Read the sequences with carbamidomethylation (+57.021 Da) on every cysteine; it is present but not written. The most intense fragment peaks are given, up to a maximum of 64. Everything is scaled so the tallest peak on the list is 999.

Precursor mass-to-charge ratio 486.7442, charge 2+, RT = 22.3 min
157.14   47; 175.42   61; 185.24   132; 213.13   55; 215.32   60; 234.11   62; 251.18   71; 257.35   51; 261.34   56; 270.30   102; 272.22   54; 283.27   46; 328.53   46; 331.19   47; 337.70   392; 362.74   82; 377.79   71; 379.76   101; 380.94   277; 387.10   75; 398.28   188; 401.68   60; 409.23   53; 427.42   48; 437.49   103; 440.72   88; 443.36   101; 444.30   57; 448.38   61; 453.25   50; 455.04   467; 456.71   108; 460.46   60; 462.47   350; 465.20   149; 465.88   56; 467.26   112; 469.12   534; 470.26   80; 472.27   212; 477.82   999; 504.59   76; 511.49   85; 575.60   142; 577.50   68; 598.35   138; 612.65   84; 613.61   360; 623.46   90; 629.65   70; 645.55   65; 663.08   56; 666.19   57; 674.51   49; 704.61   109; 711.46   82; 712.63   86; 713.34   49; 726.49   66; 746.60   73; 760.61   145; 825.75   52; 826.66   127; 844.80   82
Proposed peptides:
- (ac)-M(ox)AHISDIK, very strong
Precursor error: -0.8 ppm; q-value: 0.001; Observed mass: 971.474 Da; Order taken from the database: M1-A2
What each peak is:
| m/z | ion |
|---|---|
| 462.47 | y4+ |
| 575.60 | y5+ |
| 712.63 | y6+ |
| 261.34 | b2+ |
| 398.28 | b3+ |
| 511.49 | b4+ |
| 598.35 | b5+ |
| 713.34 | b6+ |
| 826.66 | b7+ |
| 477.82 | precursor-H2O++ |

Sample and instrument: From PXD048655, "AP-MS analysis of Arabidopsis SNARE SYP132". Sample source (organism): Arabidopsis thaliana. Sample details: material: plasma membrane fraction, GFP-trap co-immunoprecipitate. Digestion was done with trypsin. Spectra were recorded on LTQ Orbitrap Elite using CID fragmentation. MS2 resolution: low (0.5 m/z tolerance).